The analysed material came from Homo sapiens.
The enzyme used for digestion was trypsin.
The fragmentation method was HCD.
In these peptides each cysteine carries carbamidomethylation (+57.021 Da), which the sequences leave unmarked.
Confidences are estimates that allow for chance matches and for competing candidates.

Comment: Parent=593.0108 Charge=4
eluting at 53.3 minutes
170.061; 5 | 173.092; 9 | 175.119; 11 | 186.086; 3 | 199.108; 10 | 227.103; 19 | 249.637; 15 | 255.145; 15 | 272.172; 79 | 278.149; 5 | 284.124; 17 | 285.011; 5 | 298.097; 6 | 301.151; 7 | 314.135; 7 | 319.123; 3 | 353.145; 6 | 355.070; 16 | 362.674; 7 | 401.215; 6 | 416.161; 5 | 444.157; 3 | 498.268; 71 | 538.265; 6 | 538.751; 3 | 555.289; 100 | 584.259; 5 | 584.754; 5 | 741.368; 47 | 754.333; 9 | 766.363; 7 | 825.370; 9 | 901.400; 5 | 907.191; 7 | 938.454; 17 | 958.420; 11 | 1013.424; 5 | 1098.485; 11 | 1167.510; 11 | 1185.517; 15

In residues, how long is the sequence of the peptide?
21 amino acid residues.

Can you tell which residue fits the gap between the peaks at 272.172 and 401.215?
Between the peaks lies a gap of 129.043, matching glutamate (E), for which the residue mass is 129.043.

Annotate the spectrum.
175.12 (y1), 272.17 (y2), 401.22 (y3), 498.27 (y4), 249.64 (y4^2+), 555.29 (y5), 278.15 (y5^2+), 741.37 (y6), 901.40 (y7), 958.42 (y8), 173.09 (b2), 754.33 (b7), 825.37 (b8), 938.45 (b9), 1098.49 (b10), 1185.52 (b11), 255.15 (y2-NH3), 538.27 (y5-NH3), 362.67 (y6-NH3^2+), 1167.51 (b11-H2O), 584.26 (b11-H2O^2+), 186.09 (internal-GQ), 199.11 (internal-PE-CO), 227.10 (internal-PE), 284.12 (internal-PEG), 298.10 (internal-CH), 314.14 (internal-SPE), 444.16 (internal-PEGC)

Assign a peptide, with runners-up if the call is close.
#1 ATGQVCHALCSPEGCWGPEPR [near certain]

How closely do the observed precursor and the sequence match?
Theory gives m/z 593.0110; the error is then -0.3 ppm.

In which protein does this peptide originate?
Epidermal growth factor receptor (EGFR, P00533), residues 501 to 521.

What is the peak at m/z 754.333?
The ion b7 accounts for m/z 754.333: the first 7 residues (ATGQVCH), charge 1+.

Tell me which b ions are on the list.
b2, b7, b8, b9, b10 and b11.